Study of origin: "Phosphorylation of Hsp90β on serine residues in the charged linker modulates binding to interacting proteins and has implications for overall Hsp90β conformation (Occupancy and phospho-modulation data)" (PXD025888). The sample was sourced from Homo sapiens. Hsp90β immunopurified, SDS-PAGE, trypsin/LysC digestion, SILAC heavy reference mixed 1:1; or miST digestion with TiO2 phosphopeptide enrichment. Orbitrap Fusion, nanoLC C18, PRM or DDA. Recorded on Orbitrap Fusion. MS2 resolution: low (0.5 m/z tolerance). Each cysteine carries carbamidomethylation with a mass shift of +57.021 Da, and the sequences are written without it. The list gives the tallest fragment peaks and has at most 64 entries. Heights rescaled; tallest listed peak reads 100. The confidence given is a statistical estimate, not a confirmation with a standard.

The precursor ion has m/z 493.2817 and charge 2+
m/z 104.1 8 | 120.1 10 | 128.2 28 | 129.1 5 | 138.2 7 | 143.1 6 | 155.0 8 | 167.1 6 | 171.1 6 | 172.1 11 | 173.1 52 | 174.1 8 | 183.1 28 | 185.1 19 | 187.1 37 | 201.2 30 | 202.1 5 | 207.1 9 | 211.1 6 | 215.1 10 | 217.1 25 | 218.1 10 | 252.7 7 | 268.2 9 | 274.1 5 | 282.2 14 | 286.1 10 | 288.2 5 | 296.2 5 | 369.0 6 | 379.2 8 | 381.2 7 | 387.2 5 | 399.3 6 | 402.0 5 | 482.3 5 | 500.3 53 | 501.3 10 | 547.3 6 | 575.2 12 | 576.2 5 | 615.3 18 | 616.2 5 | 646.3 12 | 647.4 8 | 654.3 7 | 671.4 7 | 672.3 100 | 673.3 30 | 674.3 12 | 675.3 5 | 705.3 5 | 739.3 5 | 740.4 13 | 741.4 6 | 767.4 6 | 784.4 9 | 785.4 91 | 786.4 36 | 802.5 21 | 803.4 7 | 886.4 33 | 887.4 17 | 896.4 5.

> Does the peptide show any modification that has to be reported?
Yes. What should be reported: a heavy SILAC label on R9.

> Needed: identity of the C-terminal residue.
Arginine, written R.

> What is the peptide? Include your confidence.
VTLGDTLTR[Label:13C(6)15N(4)]
Assignment confidence: confident
Next best: none

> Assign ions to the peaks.
672.3 is y6; 785.4 is y7; 500.3 is y4; 173.1 is a2; 786.4 is y7 isotope; 886.4 is y8; 673.3 is y6 isotope; 201.2 is b2; 183.1 is b2-H2O; 185.1 is y1; 615.3 is y5; 887.4 is y8 isotope; 501.3 is y4 isotope; 286.1 is y2 or a3; 268.2 is y2-H2O; 654.3 is y6-H2O; 381.2 is y3-H2O; 399.3 is y3; 767.4 is y7-H2O; 167.1 is y1-H2O; 616.2 is y5 isotope; 482.3 is y4-H2O; 296.2 is b3-H2O

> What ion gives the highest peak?
Peak m/z 672.3 -> y6: the last 6 residues (GDTLTR), charge 1+.

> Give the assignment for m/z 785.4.
What appears at m/z 785.4 is y7, namely the last 7 residues (LGDTLTR), charge 1+.

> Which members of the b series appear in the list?
b2.

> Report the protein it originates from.
Apoptotic chromatin condensation inducer in the nucleus (ACIN1, Q9UKV3), residues 971 to 979.